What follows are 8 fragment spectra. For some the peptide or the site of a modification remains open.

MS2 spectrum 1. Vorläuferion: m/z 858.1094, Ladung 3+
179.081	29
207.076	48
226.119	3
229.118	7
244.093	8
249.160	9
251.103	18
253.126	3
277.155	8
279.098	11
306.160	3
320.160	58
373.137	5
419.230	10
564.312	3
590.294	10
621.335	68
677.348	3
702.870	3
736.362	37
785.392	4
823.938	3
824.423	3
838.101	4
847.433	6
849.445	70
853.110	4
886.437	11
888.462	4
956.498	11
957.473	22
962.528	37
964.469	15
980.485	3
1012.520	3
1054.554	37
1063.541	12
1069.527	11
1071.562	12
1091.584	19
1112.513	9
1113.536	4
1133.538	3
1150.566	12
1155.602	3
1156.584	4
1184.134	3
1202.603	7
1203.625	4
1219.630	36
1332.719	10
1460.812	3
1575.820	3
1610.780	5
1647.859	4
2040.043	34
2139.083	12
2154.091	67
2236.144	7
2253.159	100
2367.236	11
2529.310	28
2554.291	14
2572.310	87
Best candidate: (+43.01)-YIVNGAHQADKLQEILDGFIER 90%
Chemical formula: C114H178N32O36
Intensity explained: 72%
Observed mass: 2571.306 Da
Interpreted peaks:
179.081	29 a1
207.076	48 b1
226.119	3 unknown
229.118	7 int(LD)
244.093	8 unknown
249.160	9 unknown
251.103	18 unknown
253.126	3 unknown
277.155	8 unknown
279.098	11 unknown
306.160	3 unknown
320.160	58 b2
373.137	5 unknown
419.230	10 b3
564.312	3 y4
590.294	10 b5
621.335	68 y5
677.348	3 b12^2+
702.870	3 unknown
736.362	37 y6
785.392	4 unknown
823.938	3 y14^2+
824.423	3 unknown
838.101	4 unknown
847.433	6 unknown
849.445	70 y7
853.110	4 unknown
886.437	11 unknown
888.462	4 unknown
956.498	11 y16^2+
957.473	22 unknown
962.528	37 y8
964.469	15 unknown
980.485	3 unknown
1012.520	3 unknown
1054.554	37 unknown
1063.541	12 unknown
1069.527	11 b19-18^2+
1071.562	12 unknown
1091.584	19 y9
1112.513	9 b10
1113.536	4 unknown
1133.538	3 unknown
1150.566	12 unknown
1155.602	3 unknown
1156.584	4 unknown
1184.134	3 unknown
1202.603	7 y10-17
1203.625	4 unknown
1219.630	36 y10
1332.719	10 y11
1460.812	3 y12
1575.820	3 y13
1610.780	5 b14
1647.859	4 unknown
2040.043	34 y18
2139.083	12 unknown
2154.091	67 y19
2236.144	7 y20-17
2253.159	100 y20
2367.236	11 unknown
2529.310	28 unknown
2554.291	14 unknown
2572.310	87 parent

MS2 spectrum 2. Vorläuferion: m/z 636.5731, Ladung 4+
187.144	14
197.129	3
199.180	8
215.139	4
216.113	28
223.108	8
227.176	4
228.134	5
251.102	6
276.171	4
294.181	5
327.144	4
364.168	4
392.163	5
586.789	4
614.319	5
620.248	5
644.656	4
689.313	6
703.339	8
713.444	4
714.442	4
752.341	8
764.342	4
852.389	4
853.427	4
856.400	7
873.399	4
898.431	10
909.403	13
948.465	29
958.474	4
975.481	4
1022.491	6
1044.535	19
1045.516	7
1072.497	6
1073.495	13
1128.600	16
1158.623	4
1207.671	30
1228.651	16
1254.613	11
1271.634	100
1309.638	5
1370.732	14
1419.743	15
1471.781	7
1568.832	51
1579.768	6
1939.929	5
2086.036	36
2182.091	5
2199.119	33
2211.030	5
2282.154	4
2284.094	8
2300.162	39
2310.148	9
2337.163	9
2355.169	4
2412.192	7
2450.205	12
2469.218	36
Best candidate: (+57.02)-WTIHQDHPTYPGHARPFANIK 25% / WTIHQDH(+57.02)PTYPGHARPFANIK 10%
Observed mass: 2542.263 Da
Interpreted peaks, taking the likeliest candidate:
187.144	14 unknown
197.129	3 unknown
199.180	8 unknown
215.139	4 unknown
216.113	28 a1
223.108	8 unknown
227.176	4 unknown
228.134	5 unknown
251.102	6 unknown
276.171	4 unknown
294.181	5 unknown
327.144	4 b2-18
364.168	4 unknown
392.163	5 unknown
586.789	4 unknown
614.319	5 unknown
620.248	5 unknown
644.656	4 unknown
689.313	6 unknown
703.339	8 unknown
713.444	4 unknown
714.442	4 unknown
752.341	8 unknown
764.342	4 unknown
852.389	4 unknown
853.427	4 unknown
856.400	7 unknown
873.399	4 unknown
898.431	10 unknown
909.403	13 unknown
948.465	29 unknown
958.474	4 unknown
975.481	4 unknown
1022.491	6 unknown
1044.535	19 unknown
1045.516	7 unknown
1072.497	6 b8
1073.495	13 unknown
1128.600	16 unknown
1158.623	4 unknown
1207.671	30 y11
1228.651	16 unknown
1254.613	11 unknown
1271.634	100 unknown
1309.638	5 unknown
1370.732	14 y12
1419.743	15 unknown
1471.781	7 y13
1568.832	51 y14
1579.768	6 unknown
1939.929	5 unknown
2086.036	36 y18
2182.091	5 y19-17
2199.119	33 y19
2211.030	5 unknown
2282.154	4 y20-18
2284.094	8 b19
2300.162	39 y20
2310.148	9 unknown
2337.163	9 unknown
2355.169	4 unknown
2412.192	7 unknown
2450.205	12 unknown
2469.218	36 unknown

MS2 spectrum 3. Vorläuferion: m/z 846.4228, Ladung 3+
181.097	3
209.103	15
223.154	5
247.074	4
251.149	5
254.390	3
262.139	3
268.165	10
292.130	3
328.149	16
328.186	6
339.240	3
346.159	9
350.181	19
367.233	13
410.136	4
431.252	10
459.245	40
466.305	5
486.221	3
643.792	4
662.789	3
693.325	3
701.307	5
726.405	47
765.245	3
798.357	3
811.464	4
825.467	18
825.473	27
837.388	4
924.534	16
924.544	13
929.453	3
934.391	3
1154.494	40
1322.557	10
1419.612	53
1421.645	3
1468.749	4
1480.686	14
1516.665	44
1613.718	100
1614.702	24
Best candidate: HAHIPVAVVPPPPEHEESQSHKD 99%
Chemical formula: C112H169N33O35
Intensity explained: 70%
Observed mass: 2536.247 Da
Interpreted peaks:
181.097	3 unknown
209.103	15 b2
223.154	5 int(HI-28)
247.074	4 unknown
251.149	5 int(HI)
254.390	3 unknown
262.139	3 y2
268.165	10 int(PVA)
292.130	3 unknown
328.149	16 b3-18
328.186	6 b6^2+
339.240	3 unknown
346.159	9 b3
350.181	19 unknown
367.233	13 int(PVAV)
410.136	4 unknown
431.252	10 a4
459.245	40 b4
466.305	5 int(PVAVV)
486.221	3 unknown
643.792	4 unknown
662.789	3 unknown
693.325	3 unknown
701.307	5 y12-18^2+
726.405	47 b7
765.245	3 unknown
798.357	3 y14-18^2+
811.464	4 unknown
825.467	18 unknown
825.473	27 b8
837.388	4 unknown
924.534	16 unknown
924.544	13 b9
929.453	3 unknown
934.391	3 unknown
1154.494	40 unknown
1322.557	10 y11
1419.612	53 y12
1421.645	3 unknown
1468.749	4 unknown
1480.686	14 unknown
1516.665	44 y13
1613.718	100 y14
1614.702	24 unknown

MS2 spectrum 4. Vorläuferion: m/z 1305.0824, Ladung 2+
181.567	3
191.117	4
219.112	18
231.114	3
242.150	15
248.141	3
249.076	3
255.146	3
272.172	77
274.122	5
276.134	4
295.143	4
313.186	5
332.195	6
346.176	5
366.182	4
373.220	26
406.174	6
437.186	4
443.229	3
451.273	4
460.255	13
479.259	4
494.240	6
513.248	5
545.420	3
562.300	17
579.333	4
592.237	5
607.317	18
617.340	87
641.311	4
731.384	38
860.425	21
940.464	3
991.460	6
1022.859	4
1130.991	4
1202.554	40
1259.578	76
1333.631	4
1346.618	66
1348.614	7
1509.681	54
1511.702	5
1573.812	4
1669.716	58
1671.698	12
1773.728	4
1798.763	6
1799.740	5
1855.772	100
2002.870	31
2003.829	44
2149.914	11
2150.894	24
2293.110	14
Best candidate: FAIQFFGEC(+57.02)YSGPNMENPFTPR 99%
Chemical formula: C119H165N29O34S2
Intensity explained: 80%
Observed mass: 2608.150 Da
Interpreted peaks:
181.567	3 unknown
191.117	4 a2
219.112	18 b2
231.114	3 unknown
242.150	15 int(IQ)
248.141	3 int(QF-28)
249.076	3 unknown
255.146	3 y2-17
272.172	77 y2
274.122	5 unknown
276.134	4 int(QF)
295.143	4 int(FF)
313.186	5 int(AIQ)
332.195	6 b3
346.176	5 int(PFT)
366.182	4 unknown
373.220	26 y3
406.174	6 unknown
437.186	4 unknown
443.229	3 b4-17
451.273	4 unknown
460.255	13 b4
479.259	4 unknown
494.240	6 unknown
513.248	5 unknown
545.420	3 unknown
562.300	17 unknown
579.333	4 a5
592.237	5 unknown
607.317	18 b5
617.340	87 y5
641.311	4 unknown
731.384	38 y6
860.425	21 y7
940.464	3 b8
991.460	6 y8
1022.859	4 unknown
1130.991	4 y19-17^2+
1202.554	40 y10
1259.578	76 y11
1333.631	4 unknown
1346.618	66 y12
1348.614	7 unknown
1509.681	54 y13
1511.702	5 unknown
1573.812	4 unknown
1669.716	58 y14
1671.698	12 unknown
1773.728	4 unknown
1798.763	6 y15
1799.740	5 unknown
1855.772	100 y16
2002.870	31 y17
2003.829	44 unknown
2149.914	11 y18
2150.894	24 unknown
2293.110	14 unknown

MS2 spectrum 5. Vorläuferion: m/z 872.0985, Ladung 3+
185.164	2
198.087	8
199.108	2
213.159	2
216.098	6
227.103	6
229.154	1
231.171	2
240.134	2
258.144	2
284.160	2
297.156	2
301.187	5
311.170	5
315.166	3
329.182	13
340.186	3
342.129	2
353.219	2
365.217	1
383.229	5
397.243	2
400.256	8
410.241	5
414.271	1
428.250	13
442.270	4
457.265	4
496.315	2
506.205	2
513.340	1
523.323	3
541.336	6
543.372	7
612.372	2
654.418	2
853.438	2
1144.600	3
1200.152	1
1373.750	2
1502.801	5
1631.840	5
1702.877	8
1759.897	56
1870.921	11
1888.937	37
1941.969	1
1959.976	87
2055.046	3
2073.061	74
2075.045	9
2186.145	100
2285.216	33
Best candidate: GISAVDPSQSPLGWGVTFGWDPELV 90%
Chemical formula: C121H176N28O37
Intensity explained: 11%
Observed mass: 2613.274 Da
Interpreted peaks:
185.164	2 unknown
198.087	8 unknown
199.108	2 unknown
213.159	2 y2-18
216.098	6 unknown
227.103	6 unknown
229.154	1 unknown
231.171	2 y2
240.134	2 b3-18
258.144	2 b3
284.160	2 unknown
297.156	2 unknown
301.187	5 a4
311.170	5 b4-18
315.166	3 unknown
329.182	13 b4
340.186	3 unknown
342.129	2 unknown
353.219	2 unknown
365.217	1 unknown
383.229	5 unknown
397.243	2 unknown
400.256	8 a5
410.241	5 b5-18
414.271	1 unknown
428.250	13 b5
442.270	4 unknown
457.265	4 y4
496.315	2 unknown
506.205	2 unknown
513.340	1 unknown
523.323	3 unknown
541.336	6 unknown
543.372	7 unknown
612.372	2 unknown
654.418	2 unknown
853.438	2 unknown
1144.600	3 unknown
1200.152	1 unknown
1373.750	2 unknown
1502.801	5 unknown
1631.840	5 unknown
1702.877	8 unknown
1759.897	56 unknown
1870.921	11 unknown
1888.937	37 unknown
1941.969	1 unknown
1959.976	87 unknown
2055.046	3 unknown
2073.061	74 unknown
2075.045	9 unknown
2186.145	100 unknown
2285.216	33 unknown

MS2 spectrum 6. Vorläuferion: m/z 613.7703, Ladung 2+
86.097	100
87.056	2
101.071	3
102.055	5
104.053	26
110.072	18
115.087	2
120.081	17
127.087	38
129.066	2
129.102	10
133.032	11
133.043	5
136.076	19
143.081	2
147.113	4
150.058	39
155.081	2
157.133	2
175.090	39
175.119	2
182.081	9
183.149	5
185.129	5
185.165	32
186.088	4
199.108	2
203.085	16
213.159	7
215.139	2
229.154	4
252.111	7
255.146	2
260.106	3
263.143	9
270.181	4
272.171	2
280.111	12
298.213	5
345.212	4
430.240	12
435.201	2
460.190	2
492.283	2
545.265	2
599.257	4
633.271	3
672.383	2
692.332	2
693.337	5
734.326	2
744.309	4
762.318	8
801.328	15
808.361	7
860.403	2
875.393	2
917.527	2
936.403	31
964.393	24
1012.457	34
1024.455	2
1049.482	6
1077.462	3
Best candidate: none found
Observed mass: 1225.526 Da

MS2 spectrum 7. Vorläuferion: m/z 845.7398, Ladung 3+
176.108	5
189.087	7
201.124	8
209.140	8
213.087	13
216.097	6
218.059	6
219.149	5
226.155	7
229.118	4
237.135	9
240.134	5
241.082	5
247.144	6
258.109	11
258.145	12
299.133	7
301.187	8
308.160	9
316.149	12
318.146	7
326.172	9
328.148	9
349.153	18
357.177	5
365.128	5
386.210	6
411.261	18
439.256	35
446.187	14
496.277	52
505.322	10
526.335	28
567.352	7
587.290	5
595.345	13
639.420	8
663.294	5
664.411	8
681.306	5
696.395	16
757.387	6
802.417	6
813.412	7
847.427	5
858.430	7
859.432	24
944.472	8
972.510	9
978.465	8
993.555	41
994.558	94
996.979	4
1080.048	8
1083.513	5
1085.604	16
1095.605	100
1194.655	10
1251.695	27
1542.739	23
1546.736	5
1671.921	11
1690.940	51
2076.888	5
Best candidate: TSQEVFVMAPHSKDPSIQGFC(+57.02)GI 90%
Chemical formula: C111H171N29O35S2
Intensity explained: 9%
Observed mass: 2534.198 Da
Interpreted peaks:
176.108	5 unknown
189.087	7 b2
201.124	8 unknown
209.140	8 unknown
213.087	13 unknown
216.097	6 unknown
218.059	6 unknown
219.149	5 unknown
226.155	7 unknown
229.118	4 unknown
237.135	9 unknown
240.134	5 unknown
241.082	5 unknown
247.144	6 unknown
258.109	11 unknown
258.145	12 unknown
299.133	7 b3-18
301.187	8 unknown
308.160	9 unknown
316.149	12 unknown
318.146	7 unknown
326.172	9 unknown
328.148	9 unknown
349.153	18 y3
357.177	5 unknown
365.128	5 unknown
386.210	6 unknown
411.261	18 unknown
439.256	35 unknown
446.187	14 b4
496.277	52 unknown
505.322	10 unknown
526.335	28 unknown
567.352	7 unknown
587.290	5 unknown
595.345	13 unknown
639.420	8 unknown
663.294	5 unknown
664.411	8 unknown
681.306	5 y6
696.395	16 unknown
757.387	6 unknown
802.417	6 unknown
813.412	7 unknown
847.427	5 unknown
858.430	7 unknown
859.432	24 unknown
944.472	8 unknown
972.510	9 unknown
978.465	8 y9
993.555	41 unknown
994.558	94 unknown
996.979	4 unknown
1080.048	8 unknown
1083.513	5 unknown
1085.604	16 unknown
1095.605	100 unknown
1194.655	10 unknown
1251.695	27 unknown
1542.739	23 y14
1546.736	5 unknown
1671.921	11 unknown
1690.940	51 unknown
2076.888	5 unknown

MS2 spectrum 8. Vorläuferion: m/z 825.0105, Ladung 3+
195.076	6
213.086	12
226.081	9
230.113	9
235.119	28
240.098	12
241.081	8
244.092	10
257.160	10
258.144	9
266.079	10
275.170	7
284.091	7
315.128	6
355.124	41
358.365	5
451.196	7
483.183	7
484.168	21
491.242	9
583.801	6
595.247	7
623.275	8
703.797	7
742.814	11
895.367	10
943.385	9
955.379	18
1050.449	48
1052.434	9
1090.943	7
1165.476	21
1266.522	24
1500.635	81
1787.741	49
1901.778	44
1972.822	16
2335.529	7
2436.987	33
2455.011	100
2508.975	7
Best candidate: QENEANGTEPHTN(+0.98)GQENMSEQK 90%
Chemical formula: C96H149N31O44S
Intensity explained: 65%
Observed mass: 2472.010 Da
Interpreted peaks:
195.076	6 unknown
213.086	12 unknown
226.081	9 int(EN-18)
230.113	9 a2
235.119	28 int(PH)
240.098	12 b2-18
241.081	8 b2-17
244.092	10 int(EN)
257.160	10 y2-18
258.144	9 y2-17
266.079	10 unknown
275.170	7 y2
284.091	7 unknown
315.128	6 int(NEA)
355.124	41 b3-17
358.365	5 unknown
451.196	7 unknown
483.183	7 b4-18
484.168	21 b4-17
491.242	9 y4
583.801	6 unknown
595.247	7 b11-18^2+
623.275	8 unknown
703.797	7 unknown
742.814	11 unknown
895.367	10 unknown
943.385	9 unknown
955.379	18 b9-18
1050.449	48 y9
1052.434	9 unknown
1090.943	7 unknown
1165.476	21 y10
1266.522	24 y11
1500.635	81 y13
1787.741	49 y16
1901.778	44 y17
1972.822	16 y18
2335.529	7 unknown
2436.987	33 unknown
2455.011	100 unknown
2508.975	7 unknown

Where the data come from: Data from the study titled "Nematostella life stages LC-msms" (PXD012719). The sample was prepared from Nematostella vectensis. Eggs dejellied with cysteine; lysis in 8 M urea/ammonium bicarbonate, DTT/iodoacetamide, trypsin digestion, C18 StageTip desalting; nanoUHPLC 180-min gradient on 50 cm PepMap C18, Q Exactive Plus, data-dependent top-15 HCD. Enzymatic digestion was performed using trypsin. Fragments with a clear isotope pattern were recalculated as singly charged ions.